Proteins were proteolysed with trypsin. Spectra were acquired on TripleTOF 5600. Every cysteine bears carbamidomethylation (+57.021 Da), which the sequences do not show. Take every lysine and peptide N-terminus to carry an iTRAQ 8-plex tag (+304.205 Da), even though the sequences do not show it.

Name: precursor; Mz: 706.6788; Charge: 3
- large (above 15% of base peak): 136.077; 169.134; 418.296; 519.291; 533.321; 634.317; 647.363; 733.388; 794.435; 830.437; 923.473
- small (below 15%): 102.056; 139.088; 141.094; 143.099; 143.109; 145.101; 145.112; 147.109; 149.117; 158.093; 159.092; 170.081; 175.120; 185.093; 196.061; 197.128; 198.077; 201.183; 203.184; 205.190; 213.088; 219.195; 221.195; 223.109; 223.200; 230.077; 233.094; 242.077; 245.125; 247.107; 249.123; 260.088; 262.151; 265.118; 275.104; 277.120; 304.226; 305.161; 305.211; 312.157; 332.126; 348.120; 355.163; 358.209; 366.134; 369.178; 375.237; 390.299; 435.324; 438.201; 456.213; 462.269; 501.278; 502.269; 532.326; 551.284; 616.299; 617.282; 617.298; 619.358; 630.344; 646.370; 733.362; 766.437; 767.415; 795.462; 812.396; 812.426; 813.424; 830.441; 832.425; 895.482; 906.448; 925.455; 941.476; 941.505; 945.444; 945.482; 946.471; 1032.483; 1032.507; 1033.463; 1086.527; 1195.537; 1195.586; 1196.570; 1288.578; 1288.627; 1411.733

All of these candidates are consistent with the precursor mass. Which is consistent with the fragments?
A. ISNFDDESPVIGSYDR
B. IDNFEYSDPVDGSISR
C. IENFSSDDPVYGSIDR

Option B: IDNFEYSDPVDGSISR. For the b and y ions, the match counts are 3 for A, 18 for B and 3 for C.

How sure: firm, 99%
Annotated peaks:
102.056  imm(E)
136.077  imm(Y)
158.093  y1-NH3
169.134  int PV-CO
175.120  y1
185.093  int DP-CO
197.128  int PV
213.088  int DP
230.077  int DN
242.077  int DGS-H2O
245.125  y2-NH3
249.123  int FE-CO
260.088  int DGS
262.151  y2
277.120  int FE
305.211  intact tag
312.157  int DPV
358.209  y3-NH3
369.178  int PVDG
375.237  y3
390.299  a1
418.296  b1
462.269  y4
501.278  y5-H2O
502.269  y5-NH3
519.291  y5
533.321  b2
616.299  y6-H2O
617.282  y6-NH3
630.344  b3-NH3
634.317  y6
647.363  b3
733.388  y7
766.437  a4
794.435  b4
812.426  y8-H2O
813.424  y8-NH3
830.437  y8
895.482  a5
906.448  b5-NH3
923.473  b5
945.482  y9
1032.507  y10
1086.527  b6
1195.537  y11
1288.578  b8